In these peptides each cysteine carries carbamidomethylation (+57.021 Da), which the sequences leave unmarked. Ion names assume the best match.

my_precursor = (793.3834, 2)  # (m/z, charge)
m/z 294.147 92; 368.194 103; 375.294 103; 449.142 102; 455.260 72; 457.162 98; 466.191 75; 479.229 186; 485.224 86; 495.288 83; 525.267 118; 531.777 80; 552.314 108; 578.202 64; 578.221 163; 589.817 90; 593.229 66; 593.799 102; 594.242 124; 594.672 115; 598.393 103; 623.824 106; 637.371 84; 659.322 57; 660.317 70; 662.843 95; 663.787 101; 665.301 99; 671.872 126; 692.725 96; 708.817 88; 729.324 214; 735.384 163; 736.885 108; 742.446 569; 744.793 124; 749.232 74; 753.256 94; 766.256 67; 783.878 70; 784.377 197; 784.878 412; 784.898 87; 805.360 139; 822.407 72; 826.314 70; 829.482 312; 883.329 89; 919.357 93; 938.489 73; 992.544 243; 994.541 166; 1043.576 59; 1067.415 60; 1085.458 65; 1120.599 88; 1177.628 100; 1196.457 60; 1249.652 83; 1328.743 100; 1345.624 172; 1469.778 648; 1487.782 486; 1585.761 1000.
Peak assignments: 598.39 y5, 742.45 y7 +GS, 829.48 y8 +S, 992.54 y9 +Y, 1120.60 y10 +Q, 1177.63 y11 +G, 623.82 y12-98^2, 368.19 b4-98, 449.14 b4-17, 659.32 b6-98, 826.31 b7-18, 883.33 b8-18, 1067.42 b10-18, 1196.46 b11-17, 784.38 p-18^2, 784.88 p-17^2, 1585.76 p
Best hit: QIS[+79.9663]GQYSGSPQLLK
Assignment confidence: near certain, 99%
Precursor error: -1.7 ppm
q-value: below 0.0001
From protein: Dedicator of cytokinesis protein 7 (DOCK7, Q96N67)
Residues: 22-35
Taxon: Homo sapiens
Measured neutral mass: 1584.752 Da
Residues the ladder does not order: Q1-S3, G8-S9, P10-K14

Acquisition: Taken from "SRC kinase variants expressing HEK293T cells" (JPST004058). Taxon: Homo sapiens. Peptides were generated by digestion with trypsin.